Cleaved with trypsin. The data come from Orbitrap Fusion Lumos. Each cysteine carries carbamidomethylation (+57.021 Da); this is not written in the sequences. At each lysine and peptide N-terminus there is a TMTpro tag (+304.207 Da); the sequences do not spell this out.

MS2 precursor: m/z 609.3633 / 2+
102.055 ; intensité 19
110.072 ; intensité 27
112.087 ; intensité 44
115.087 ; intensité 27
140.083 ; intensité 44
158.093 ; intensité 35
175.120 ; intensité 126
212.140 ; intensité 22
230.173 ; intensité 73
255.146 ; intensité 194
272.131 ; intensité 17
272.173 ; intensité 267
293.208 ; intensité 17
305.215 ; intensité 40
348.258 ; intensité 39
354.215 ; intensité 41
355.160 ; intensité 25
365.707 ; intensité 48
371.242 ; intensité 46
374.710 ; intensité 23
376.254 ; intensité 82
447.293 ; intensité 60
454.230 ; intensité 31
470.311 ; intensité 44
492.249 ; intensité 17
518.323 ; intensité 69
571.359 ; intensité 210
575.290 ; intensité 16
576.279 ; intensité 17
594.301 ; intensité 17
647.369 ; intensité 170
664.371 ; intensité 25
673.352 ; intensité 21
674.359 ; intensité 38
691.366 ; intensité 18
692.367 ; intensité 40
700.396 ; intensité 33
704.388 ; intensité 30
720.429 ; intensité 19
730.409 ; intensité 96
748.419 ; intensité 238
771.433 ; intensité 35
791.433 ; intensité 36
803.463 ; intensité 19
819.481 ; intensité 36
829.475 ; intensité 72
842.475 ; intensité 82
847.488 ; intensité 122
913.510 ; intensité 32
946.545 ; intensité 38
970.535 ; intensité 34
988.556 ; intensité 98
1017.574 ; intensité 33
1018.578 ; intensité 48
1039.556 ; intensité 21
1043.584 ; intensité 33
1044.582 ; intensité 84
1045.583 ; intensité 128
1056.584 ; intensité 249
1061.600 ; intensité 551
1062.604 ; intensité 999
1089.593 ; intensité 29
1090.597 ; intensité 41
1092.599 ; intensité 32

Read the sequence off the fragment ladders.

Precursor at m/z 609.3633 and 2+, hence neutral mass 1216.712 Da.

Take water plus a proton (19.018) as the start and read the y series from the C-terminus:
y1 175.120: +156.102 = R
y2 272.173: +97.053 = P
y3 371.242: +99.069 = V
y4 470.311: +99.069 = V
y5 571.359: +101.048 = T
y6 700.396: +129.037 = E
y7 771.433: +71.037 = A
y8 842.475: +71.042 = A
MH+ minus the last y ion: 375.24 = A with the terminal +304.21

b ions read from the N-terminal end; the starting point is a proton (1.007):
b1 376.254: +375.247 = A with the terminal +304.21
b2 447.293: +71.039 = A
b3 518.323: +71.030 = A
b4 647.369: +129.046 = E
b5 748.419: +101.050 = T
b6 847.488: +99.069 = V
MH+ less water exceeds the last b ion by 352.22, corresponding to a gap that this step does not resolve

So the match is AAAETVVPR, and its mass works out to 1216.710 Da.

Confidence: high, 99%
Annotation:
102.055	immonium E
112.087	immonium R-NH3
158.093	y1-NH3+
175.120	y1+
255.146	y2-NH3+
272.173	y2+
305.215	intact tag
348.258	a1+
354.215	y3-NH3+
371.242	y3+
376.254	b1+
447.293	b2+
470.311	y4+
518.323	b3+
571.359	y5+
647.369	b4+
700.396	y6+
720.429	a5+
730.409	b5-H2O+
748.419	b5+
771.433	y7+
829.475	b6-H2O+
842.475	y8+
847.488	b6+